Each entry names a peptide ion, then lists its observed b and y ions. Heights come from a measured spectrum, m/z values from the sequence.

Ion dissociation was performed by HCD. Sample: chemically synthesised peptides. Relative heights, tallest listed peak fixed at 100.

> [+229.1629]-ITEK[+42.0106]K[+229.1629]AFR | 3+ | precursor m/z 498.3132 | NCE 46
175.119 (100.0) y1
322.187 (13.0) y2
343.254 (43.0) b1
375.745 (3.0) y4++
393.224 (18.0) y3
444.302 (25.0) b2
460.798 (12.0) y5++
525.319 (3.0) y6++
550.858 (32.0) b5++
573.345 (28.0) b3
575.843 (14.0) y7++
586.376 (5.0) b6++
743.450 (13.0) b4
920.588 (2.0) y5
1049.630 (3.0) y6
1150.678 (5.0) y7

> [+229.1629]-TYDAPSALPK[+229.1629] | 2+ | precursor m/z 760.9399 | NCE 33
331.218 (16.0) b1
376.276 (8.0) y1
473.328 (100.0) y2
494.281 (7.0) b2
586.413 (9.0) y3
609.308 (66.0) b3
657.450 (4.0) y4
680.345 (22.0) b4
744.482 (3.0) y5
777.398 (2.0) b5
841.534 (18.0) y6
864.430 (5.0) b6
912.572 (14.0) y7
935.467 (13.0) b7
1027.599 (2.0) y8
1048.551 (13.0) b8
1190.662 (2.0) y9

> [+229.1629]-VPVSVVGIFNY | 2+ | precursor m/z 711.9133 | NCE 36
182.081 (3.0) y1
296.124 (7.0) y2
329.239 (28.0) b1
426.291 (1.0) b2
443.193 (2.0) y3
525.360 (8.0) b3
612.392 (34.0) b4
711.460 (54.0) b5
810.529 (19.0) b6
867.550 (100.0) b7
980.634 (18.0) b8
1127.703 (3.0) b9

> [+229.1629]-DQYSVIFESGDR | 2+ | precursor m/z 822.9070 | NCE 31
175.119 (5.0) y1
345.197 (4.0) b1
434.199 (4.0) y4
473.256 (2.0) b2
636.319 (2.0) b3
710.310 (1.0) y6
723.351 (2.0) b4
822.419 (19.0) b5
823.394 (100.0) y7
935.504 (4.0) b6
1009.495 (1.0) y9
1082.572 (1.0) b7
1172.558 (1.0) y10
1211.615 (3.0) b8
1300.617 (2.0) y11
1470.695 (3.0) b11